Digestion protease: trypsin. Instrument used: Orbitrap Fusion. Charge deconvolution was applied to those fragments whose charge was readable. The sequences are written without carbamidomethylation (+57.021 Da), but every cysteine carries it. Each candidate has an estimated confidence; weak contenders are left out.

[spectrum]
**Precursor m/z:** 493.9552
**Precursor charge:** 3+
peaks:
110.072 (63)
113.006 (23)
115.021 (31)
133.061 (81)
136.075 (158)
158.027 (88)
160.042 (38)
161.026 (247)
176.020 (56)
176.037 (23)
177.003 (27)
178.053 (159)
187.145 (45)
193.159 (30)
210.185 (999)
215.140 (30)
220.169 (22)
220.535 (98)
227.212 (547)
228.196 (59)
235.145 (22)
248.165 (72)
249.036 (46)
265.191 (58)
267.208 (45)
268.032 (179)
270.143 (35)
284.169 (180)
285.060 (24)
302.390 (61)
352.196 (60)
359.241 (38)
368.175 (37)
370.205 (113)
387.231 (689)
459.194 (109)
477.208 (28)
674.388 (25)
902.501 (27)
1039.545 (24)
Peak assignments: {"y3 +LAR": 359.241, "y6 +SLD": 674.388, "y8 +DL": 902.501, "y9 +H": 1039.545, "b2 +LT": 215.140, "a2": 187.145, "imm. H": 110.072}
Match: LTILHDLSLDLAR
Certainty: very likely
Modified residues: none; Formula: C66H114N18O20; Theoretical neutral mass: 1478.8457 Da; Bonds covered: 5 of 12; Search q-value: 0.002; Observed mass: 1478.844 Da